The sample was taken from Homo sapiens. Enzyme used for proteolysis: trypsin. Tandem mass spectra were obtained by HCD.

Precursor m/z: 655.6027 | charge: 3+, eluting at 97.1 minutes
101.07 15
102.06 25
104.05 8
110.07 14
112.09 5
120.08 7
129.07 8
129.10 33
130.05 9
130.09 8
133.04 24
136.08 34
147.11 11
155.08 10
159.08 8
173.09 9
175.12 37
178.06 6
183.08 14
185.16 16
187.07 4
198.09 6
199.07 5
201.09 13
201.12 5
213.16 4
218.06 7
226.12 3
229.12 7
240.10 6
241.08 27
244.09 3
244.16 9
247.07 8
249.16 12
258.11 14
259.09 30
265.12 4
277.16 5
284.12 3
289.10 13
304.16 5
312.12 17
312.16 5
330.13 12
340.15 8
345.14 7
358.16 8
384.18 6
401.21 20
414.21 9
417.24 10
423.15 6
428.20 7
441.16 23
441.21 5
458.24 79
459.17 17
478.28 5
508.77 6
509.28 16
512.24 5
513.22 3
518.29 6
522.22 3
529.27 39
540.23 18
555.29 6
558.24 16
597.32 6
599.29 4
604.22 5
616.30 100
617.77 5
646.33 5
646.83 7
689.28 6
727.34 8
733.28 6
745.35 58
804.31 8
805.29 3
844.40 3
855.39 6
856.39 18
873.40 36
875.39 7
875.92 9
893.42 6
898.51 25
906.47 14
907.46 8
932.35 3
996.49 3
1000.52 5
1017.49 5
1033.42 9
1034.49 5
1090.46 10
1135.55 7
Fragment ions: 175.12 (y1), 304.16 (y2), 401.21 (y3), 458.24 (y4), 529.27 (y5), 616.30 (y6), 745.35 (y7), 873.40 (y8), 1090.46 (y10), 201.09 (b2), 330.13 (b3), 459.17 (b4), 558.24 (b5), 689.28 (b6), 804.31 (b7), 384.18 (y3-NH3), 441.21 (y4-NH3), 727.34 (y7-H2O), 855.39 (y8-H2O), 856.39 (y8-NH3), 428.20 (y8-H2O^2), 183.08 (b2-H2O), 312.12 (b3-H2O), 441.16 (b4-H2O), 540.23 (b5-H2O), 102.06 (a1), 173.09 (a2), 129.07 (internal AG), 155.08 (internal GP), 159.08 (internal SA), 187.07 (internal DA), 201.12 (internal EV-CO), 218.06 (internal GC[Carbamidomethyl]), 226.12 (internal AGP), 229.12 (internal EV), 240.10 (internal QE-H2O), 241.08 (internal EE-H2O), 244.09 (internal DAG), 247.07 (internal MD), 258.11 (internal QE), 259.09 (internal EE), 284.12 (internal GPE), 289.10 (internal C[Carbamidomethyl]Q), 340.15 (internal EEV-H2O), 345.14 (internal QES), 358.16 (internal EEV), 101.07 (Q immonium), 104.05 (M immonium), 112.09 (R-NH3 immonium), 133.04 (C(cam) immonium)
Best hit: EAEEVMDAGC[Carbamidomethyl]QESAGPER
Estimated confidence: near certain, 99%
Competing matches: nothing close
Monoisotopic mass: 1963.7888 Da; Precursor error: -1.3 ppm; Observed mass: 1963.786 Da; Order not fixed by the main ion series: E1-A2, G9-C10